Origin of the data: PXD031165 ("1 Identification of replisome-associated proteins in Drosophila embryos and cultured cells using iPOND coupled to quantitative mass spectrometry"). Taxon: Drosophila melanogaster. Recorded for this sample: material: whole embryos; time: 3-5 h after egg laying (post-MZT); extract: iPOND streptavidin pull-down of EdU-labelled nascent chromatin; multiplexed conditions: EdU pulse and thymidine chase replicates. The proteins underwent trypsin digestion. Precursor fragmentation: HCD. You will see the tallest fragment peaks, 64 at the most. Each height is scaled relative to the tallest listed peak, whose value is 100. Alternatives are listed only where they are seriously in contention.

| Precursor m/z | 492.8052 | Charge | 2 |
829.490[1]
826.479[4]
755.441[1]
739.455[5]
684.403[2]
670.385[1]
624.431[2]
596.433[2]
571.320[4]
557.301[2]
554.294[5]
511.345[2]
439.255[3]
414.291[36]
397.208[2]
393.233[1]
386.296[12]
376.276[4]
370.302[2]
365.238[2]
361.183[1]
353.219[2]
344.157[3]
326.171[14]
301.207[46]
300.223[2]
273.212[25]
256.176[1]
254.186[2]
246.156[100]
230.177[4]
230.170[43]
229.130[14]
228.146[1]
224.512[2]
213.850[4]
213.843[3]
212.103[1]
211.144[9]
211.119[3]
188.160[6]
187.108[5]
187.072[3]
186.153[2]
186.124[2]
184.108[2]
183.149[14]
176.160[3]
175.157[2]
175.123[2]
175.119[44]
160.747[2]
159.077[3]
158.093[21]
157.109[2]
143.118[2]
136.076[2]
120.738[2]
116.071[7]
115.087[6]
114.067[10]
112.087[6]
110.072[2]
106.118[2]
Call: (+229.16)-ALPIDAR - confident, 99%
Modified residues: a TMT 6/10/11-plex tag on the N-terminus
Elemental formula: C41[13C]4H78N11[15N]O12
Calculated mass: 983.5967 Da
Error: -0.8 ppm
Intensity explained: 81%
Organism: Drosophila melanogaster
Peak assignments:
immonium R-17 112.087
y1-18 157.109
y1-17 158.093
int(DA-28) 159.077
y1 175.119
int(LP-28) 183.149
int(DA) 187.072
int(LP) 211.144
y2-18 228.146
y2-17 229.130
whole tag 230.170
y2 246.156
a1 273.212
b1 301.207
int(PID) 326.171
y3-17 344.157
y3 361.183
a2 386.296
int(PIDA) 397.208
b2 414.291
int(LPID) 439.255
b3 511.345
y5-17 554.294
y5 571.320
a4 596.433
b4 624.431
y6 684.403
b5 739.455